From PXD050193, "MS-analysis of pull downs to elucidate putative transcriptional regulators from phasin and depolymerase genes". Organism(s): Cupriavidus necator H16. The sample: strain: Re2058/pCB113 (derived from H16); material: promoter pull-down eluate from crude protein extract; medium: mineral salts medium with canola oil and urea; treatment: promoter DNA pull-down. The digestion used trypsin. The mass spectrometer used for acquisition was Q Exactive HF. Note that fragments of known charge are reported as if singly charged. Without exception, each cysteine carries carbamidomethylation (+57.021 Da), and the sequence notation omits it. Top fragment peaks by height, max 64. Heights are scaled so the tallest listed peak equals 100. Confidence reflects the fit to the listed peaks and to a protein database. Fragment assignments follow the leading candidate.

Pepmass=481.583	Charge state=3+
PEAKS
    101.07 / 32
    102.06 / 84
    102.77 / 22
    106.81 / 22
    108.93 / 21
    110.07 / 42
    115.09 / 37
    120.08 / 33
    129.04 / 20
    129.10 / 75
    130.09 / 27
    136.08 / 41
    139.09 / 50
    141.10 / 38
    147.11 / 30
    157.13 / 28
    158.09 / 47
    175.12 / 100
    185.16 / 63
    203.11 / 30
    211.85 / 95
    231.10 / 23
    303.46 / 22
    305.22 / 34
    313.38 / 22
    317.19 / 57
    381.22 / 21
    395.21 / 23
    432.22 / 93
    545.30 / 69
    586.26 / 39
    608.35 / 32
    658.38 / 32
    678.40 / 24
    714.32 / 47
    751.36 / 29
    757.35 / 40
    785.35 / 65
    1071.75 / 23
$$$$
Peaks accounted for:
175.12 y_1
432.22 y_4
102.06 a_1
545.30 y_5
785.35 b_8
317.19 y_3
714.32 b_7
158.09 y_1-17
586.26 b_5
658.38 y_6
Proposed sequence: ERGNEAGALLDAAR (prob. 99%)
Modified residues: none
Explained intensity: 39%
Bond coverage: 7 of 13
Observed mass: 1441.727 Da
Order not fixed by the main ion series: E1-E5, A6-G7